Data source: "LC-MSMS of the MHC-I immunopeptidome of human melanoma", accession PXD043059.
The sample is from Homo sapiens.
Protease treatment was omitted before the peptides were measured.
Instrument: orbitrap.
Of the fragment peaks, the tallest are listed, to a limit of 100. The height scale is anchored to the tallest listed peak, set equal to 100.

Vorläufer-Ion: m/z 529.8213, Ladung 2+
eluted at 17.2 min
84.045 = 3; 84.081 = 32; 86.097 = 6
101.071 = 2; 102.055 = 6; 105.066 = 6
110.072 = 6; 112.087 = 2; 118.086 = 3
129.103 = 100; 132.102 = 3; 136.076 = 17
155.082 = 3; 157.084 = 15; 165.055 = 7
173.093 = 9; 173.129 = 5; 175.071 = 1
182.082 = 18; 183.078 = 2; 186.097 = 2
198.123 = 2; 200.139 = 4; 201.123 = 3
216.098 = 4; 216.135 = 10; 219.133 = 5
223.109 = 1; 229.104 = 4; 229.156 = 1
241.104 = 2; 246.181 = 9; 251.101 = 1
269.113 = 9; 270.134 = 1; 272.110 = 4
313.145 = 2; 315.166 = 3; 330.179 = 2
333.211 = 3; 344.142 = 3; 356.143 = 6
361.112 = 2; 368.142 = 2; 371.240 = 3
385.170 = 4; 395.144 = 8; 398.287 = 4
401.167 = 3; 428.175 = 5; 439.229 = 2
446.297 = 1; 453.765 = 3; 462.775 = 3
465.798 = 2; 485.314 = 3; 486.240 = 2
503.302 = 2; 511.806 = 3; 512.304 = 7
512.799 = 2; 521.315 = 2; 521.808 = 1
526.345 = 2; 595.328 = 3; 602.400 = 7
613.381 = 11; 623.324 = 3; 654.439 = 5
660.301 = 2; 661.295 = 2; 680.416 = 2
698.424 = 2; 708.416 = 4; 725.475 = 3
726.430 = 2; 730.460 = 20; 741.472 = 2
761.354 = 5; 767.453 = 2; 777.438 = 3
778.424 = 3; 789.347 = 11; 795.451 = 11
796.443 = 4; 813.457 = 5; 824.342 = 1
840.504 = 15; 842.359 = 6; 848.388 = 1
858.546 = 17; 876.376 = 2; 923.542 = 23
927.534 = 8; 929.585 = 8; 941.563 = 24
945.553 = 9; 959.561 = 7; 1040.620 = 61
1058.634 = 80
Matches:
1) EAKQRLSKV (near certain, 99%)
Modifications: none | Formula: C45H83N15O14 | Share of listed intensity explained: 39% | Bond coverage: 8 of 8 | Protein: V-type proton ATPase subunit E 1 (ATP6V1E1, P36543) | Protein's organism: Homo sapiens | Neutral mass: 1057.628 Da | Order not shown by the fragments: none
Peak identities: 118.086 -> y1; 246.181 -> y2; 333.211 -> y3; 446.297 -> y4; 602.400 -> y5; 730.460 -> y6; 858.546 -> y7; 929.585 -> y8; 726.430 -> b6; 813.457 -> b7; 941.563 -> b8; 229.156 -> y2-NH3; 183.078 -> b2-H2O; 439.229 -> b4-H2O; 595.328 -> b5-H2O; 708.416 -> b6-H2O; 795.451 -> b7-H2O; 796.443 -> b7-NH3; 923.542 -> b8-H2O; 462.775 -> b8-NH3++; 102.055 -> a1; 173.093 -> a2; 521.315 -> precursor-NH3++; 1058.634 -> precursor; 526.345 -> internal KQRL; 84.045 -> imm. E-H2O; 84.081 -> imm. K-NH3; 86.097 -> imm. L/I; 101.071 -> imm. Q; 112.087 -> imm. R-NH3